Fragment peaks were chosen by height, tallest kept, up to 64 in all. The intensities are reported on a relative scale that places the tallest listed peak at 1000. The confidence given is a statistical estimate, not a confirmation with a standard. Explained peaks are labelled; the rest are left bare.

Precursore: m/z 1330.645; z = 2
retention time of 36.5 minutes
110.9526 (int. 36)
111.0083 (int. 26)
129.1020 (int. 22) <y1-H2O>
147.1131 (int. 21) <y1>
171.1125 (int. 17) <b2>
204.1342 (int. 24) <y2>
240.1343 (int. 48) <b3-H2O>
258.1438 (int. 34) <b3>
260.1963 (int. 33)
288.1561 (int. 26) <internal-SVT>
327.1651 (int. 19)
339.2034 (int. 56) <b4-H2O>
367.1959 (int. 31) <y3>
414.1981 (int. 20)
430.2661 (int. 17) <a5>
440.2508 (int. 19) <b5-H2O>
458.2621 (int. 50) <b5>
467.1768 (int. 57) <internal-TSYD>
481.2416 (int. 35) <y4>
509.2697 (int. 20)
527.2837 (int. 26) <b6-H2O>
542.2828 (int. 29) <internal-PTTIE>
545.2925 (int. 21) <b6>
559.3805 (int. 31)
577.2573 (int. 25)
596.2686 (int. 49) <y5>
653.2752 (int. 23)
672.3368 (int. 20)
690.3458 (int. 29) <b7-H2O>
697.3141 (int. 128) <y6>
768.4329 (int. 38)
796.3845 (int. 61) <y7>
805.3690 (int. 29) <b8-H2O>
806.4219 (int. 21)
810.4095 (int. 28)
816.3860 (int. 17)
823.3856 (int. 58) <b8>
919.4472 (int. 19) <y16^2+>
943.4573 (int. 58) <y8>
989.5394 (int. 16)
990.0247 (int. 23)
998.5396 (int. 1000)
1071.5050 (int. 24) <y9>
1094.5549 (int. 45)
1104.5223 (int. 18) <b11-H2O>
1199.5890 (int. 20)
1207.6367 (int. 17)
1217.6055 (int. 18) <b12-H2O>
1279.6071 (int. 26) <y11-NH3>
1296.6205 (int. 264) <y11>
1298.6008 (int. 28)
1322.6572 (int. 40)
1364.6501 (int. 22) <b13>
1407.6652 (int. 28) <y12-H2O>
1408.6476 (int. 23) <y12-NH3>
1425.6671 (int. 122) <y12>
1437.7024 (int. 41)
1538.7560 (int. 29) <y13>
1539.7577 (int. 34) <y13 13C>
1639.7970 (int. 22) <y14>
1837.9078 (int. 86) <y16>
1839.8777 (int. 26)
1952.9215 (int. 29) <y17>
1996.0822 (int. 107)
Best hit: GISVTSYDPTTIEPQQFVTDNYGK
Confidence: almost certain
Runners-up: n/a
Molecular formula: C118H178N28O42; Matched intensity: 50%; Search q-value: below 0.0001; Source protein: Phosphoglycerate mutase (Celly_2650, F0R9X2); Species: Cellulophaga lytica; Order not shown by the fragments: G1-I2, V4-T5, P9-T10, P14-Q15

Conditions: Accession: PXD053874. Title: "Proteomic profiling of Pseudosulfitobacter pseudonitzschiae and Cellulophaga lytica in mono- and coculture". The study's record names Cellulophaga lytica and Pseudosulfitobacter pseudonitzschiae. Sample conditions: material: cells from agar colonies; medium: RMAR agar (1.2% agar). Proteins were cut into peptides with trypsin. Acquisition details: instrument Orbitrap Exploris 480, fragmentation HCD.